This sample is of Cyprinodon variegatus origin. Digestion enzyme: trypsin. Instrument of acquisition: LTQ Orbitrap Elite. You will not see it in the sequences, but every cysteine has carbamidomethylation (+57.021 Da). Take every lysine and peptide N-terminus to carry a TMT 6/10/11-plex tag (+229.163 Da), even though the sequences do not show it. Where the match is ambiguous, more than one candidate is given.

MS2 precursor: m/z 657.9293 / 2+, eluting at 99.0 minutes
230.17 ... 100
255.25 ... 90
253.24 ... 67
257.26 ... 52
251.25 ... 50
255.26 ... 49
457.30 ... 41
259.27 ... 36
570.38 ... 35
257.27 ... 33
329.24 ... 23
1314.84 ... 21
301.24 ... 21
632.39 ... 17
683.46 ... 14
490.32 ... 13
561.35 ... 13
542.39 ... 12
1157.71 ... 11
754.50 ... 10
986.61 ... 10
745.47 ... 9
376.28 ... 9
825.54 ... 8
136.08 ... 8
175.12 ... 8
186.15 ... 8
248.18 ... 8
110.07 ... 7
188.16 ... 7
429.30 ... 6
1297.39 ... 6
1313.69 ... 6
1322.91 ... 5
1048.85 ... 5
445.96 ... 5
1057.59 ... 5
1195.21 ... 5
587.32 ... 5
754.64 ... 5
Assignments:
| m/z | ion |
|---|---|
| 230.17 | whole tag |
| 457.30 | b2 |
| 570.38 | b3 |
| 329.24 | b1 |
| 1314.84 | prec |
| 301.24 | a1 |
| 632.39 | y4 |
| 683.46 | b4 |
| 490.32 | y2 |
| 561.35 | y3 |
| 542.39 | a3 |
| 754.50 | b5 |
| 986.61 | y7 |
| 745.47 | y5 |
| 376.28 | y1 |
| 825.54 | b6 |
| 429.30 | a2 |
Potential peptides:
  VQLIAANK | 99%
Modifications: only the fixed ones
Elemental formula: C54[13C]8H109N13[15N]2O15
Precursor error: +0.3 ppm
Intensity explained: 43%
Bonds covered: 7 of 7
Species: Cyprinodon variegatus
Residues the ladder does not order: none